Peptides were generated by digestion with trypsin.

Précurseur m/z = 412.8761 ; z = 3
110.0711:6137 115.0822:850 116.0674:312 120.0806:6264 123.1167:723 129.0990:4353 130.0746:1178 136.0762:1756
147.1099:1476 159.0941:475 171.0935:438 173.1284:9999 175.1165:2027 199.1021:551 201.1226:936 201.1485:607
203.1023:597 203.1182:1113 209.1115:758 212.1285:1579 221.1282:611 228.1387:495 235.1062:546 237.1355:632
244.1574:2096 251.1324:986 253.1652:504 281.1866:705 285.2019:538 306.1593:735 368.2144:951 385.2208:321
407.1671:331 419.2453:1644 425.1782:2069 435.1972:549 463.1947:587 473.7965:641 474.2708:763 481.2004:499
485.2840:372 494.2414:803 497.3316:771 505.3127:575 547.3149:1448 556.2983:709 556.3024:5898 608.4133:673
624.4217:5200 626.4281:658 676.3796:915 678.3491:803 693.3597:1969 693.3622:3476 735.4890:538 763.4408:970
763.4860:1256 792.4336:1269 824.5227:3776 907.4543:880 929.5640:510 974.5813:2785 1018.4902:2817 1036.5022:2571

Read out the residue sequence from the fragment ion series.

The precursor m/z of 412.8761 at charge 3+ translates to a neutral mass of 1235.606 Da.

y series, read from the C-terminus, beginning at water plus a proton (19.018):
y1 175.1165: +156.0987 = R
y2 306.1593: +131.0428 = M
y3 419.2453: +113.0860 = L/I
y4 556.3024: +137.0571 = H
y5 693.3622: +137.0598 = H
y6 792.4336: +99.0714 = V
y7 907.4543: +115.0207 = D
y8 1036.5022: +129.0479 = E
Whole peptide (MH+) minus the last y ion: 200.11 = maybe L/I + S, or T + V; order not shown

These singly charged ions give only part of the sequence: [200.11]EDVHHLMR. L = Leu or Ile.

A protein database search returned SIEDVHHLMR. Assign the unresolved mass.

The gap of 200.11 is SI, calculated 200.116.
The whole peptide comes to 1235.608 Da, against 1235.606 measured.

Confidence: 99%
Matched peaks:
ion	m/z
a2	173.1284
Imm-H	110.0711
y4	556.3024
y5	693.3622
y8-H2O	1018.4902
y8	1036.5022
y1	175.1165
y3	419.2453
y6	792.4336
b2	201.1226
y7	907.4543
y2	306.1593
EDVH internal	481.2004